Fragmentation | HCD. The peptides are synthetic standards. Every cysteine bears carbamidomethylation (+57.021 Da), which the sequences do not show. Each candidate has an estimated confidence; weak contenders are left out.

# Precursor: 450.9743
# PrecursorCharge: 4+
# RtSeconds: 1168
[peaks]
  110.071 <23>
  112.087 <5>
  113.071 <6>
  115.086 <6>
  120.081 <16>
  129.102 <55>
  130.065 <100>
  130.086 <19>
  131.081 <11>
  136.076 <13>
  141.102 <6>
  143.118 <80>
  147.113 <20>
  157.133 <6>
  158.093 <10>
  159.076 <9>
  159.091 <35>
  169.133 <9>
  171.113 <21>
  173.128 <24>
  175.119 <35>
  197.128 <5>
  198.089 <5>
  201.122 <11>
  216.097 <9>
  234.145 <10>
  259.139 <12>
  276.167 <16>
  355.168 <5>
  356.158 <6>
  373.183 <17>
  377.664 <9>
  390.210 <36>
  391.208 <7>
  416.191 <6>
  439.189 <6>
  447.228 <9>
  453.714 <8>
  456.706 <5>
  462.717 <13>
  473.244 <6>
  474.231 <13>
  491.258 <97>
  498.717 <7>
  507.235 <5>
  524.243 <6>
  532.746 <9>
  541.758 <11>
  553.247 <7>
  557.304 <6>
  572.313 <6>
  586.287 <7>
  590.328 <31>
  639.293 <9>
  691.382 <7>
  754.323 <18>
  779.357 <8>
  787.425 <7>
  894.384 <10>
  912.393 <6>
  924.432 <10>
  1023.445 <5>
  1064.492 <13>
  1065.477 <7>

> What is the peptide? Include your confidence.
AVDGSRHSNWTVTNTR, probability 99%

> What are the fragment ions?
175.12 -> y1; 276.17 -> y2; 390.21 -> y3; 491.26 -> y4; 590.33 -> y5; 691.38 -> y6; 171.11 -> b2; 586.29 -> b6; 924.43 -> b9; 462.72 -> b9++; 158.09 -> y1-NH3; 259.14 -> y2-NH3; 373.18 -> y3-NH3; 473.24 -> y4-H2O; 474.23 -> y4-NH3; 572.31 -> y5-H2O; 453.71 -> b9-H2O++; 143.12 -> a2; 173.13 -> internal-TV-CO; 198.09 -> internal-TN-H2O; 201.12 -> internal-TV; 216.10 -> internal-TN; 416.19 -> internal-DGSR; 110.07 -> H immonium; 112.09 -> R-NH3 immonium; 159.09 -> W immonium